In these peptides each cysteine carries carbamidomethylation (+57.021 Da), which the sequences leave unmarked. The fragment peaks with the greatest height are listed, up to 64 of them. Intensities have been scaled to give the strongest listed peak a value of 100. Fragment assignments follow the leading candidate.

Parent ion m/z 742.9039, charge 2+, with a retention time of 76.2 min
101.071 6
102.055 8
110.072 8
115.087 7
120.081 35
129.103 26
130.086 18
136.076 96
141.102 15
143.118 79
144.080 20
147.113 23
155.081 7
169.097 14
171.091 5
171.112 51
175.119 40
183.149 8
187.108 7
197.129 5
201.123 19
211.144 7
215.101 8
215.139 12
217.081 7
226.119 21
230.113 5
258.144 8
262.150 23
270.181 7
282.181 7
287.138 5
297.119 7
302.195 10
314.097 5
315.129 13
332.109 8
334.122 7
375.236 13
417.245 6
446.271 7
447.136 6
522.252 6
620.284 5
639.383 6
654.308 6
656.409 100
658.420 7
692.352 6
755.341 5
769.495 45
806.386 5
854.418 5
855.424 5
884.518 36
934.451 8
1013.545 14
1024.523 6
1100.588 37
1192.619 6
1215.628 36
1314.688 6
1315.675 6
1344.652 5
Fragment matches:
y_1 175.119
y_2 262.150
y_3 375.236
y_4 446.271
y_6 656.409
y_7 769.495
y_8 884.518
y_10 1100.588
y_11 1215.628
y_12 1314.688
b_2 171.112
b_3 270.181
y_6-NH3 639.383
a_2 143.118
internal LP-CO 183.149
internal VD-CO 187.108
internal IS 201.123
internal LP 211.144
internal VD 215.101
internal SE 217.081
internal PLA 282.181
internal DSE-H2O 314.097
internal DSE 332.109
internal DSED 447.136
imm E 102.055
ID: GIVDSEDLPLAISR - very strong
Share of listed intensity explained: 55%; Bonds covered: 10 of 13; Observed mass: 1483.793 Da

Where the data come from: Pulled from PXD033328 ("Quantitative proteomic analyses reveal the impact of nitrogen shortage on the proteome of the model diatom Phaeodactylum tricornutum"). The sample was obtained from Phaeodactylum tricornutum. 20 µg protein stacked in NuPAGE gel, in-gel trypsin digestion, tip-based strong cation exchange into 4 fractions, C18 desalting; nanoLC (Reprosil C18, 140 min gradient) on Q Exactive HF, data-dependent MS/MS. Recorded for this sample: strain: Pt1 CCMP2561; material: cells; time: 7 days. Digest: trypsin. The instrument in this experiment was Q Exactive HF; ions were fragmented by HCD.